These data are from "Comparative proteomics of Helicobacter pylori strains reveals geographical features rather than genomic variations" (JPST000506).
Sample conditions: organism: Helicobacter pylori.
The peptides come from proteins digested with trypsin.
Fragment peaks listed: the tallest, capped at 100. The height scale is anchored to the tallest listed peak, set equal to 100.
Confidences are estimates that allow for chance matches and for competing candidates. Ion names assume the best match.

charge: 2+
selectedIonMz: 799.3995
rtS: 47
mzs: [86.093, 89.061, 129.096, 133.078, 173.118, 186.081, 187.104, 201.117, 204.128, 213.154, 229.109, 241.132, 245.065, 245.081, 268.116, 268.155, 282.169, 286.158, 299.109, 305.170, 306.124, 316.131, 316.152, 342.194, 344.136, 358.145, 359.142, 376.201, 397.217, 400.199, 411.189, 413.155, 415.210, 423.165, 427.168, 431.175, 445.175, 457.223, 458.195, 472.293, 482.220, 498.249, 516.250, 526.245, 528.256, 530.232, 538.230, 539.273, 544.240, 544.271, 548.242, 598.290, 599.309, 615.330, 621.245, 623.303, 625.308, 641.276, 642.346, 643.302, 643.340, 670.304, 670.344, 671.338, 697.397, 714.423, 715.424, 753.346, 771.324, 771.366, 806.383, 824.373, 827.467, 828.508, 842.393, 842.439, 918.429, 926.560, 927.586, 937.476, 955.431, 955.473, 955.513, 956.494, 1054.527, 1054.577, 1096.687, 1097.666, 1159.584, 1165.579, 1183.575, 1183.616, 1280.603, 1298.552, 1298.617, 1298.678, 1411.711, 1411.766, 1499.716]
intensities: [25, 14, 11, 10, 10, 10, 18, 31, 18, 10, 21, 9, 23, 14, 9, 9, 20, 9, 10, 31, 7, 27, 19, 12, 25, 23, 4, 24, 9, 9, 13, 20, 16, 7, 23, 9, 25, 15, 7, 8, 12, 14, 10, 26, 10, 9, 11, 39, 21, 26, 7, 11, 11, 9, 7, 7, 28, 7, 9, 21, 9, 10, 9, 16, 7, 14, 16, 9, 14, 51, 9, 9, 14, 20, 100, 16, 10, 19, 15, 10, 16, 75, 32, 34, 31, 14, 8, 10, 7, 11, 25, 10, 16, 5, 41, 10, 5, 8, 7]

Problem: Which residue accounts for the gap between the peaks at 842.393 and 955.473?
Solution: It works out to 113.080, which fits leucine or isoleucine (L/I) (residue mass 113.084).

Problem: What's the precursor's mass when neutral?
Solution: Take the m/z, subtract 1.00728, multiply what remains by 2, and you get 1596.784 Da.

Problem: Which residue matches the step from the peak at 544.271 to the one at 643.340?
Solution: It works out to 99.069, which fits valine (V) (residue mass 99.068).

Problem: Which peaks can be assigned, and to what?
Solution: 316.152 -> int SLD, 526.245 -> b5-H2O, 539.273 -> y5, 544.271 -> b5, 615.330 -> a6, 625.308 -> b6-H2O, 643.340 -> b6, 753.346 -> y7-H2O, 771.366 -> y7, 827.467 -> b8, 842.393 -> y8, 937.476 -> y9-H2O, 955.473 -> y9, 1054.577 -> y10, 1165.579 -> y11-H2O, 1183.616 -> y11, 1280.603 -> y12-H2O, 1298.617 -> y12, 1411.711 -> y13

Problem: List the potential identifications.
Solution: {"VSLDEVIATMYATGK": 0.99}

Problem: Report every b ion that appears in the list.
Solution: b5, b6 and b8.

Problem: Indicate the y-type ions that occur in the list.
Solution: y5, y7, y8, y9, y10, y11, y12 and y13.

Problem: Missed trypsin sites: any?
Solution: No missed cleavages.

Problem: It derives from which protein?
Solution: L-serine dehydratase (sdaA, P56072, Helicobacter pylori), residues 421 to 435.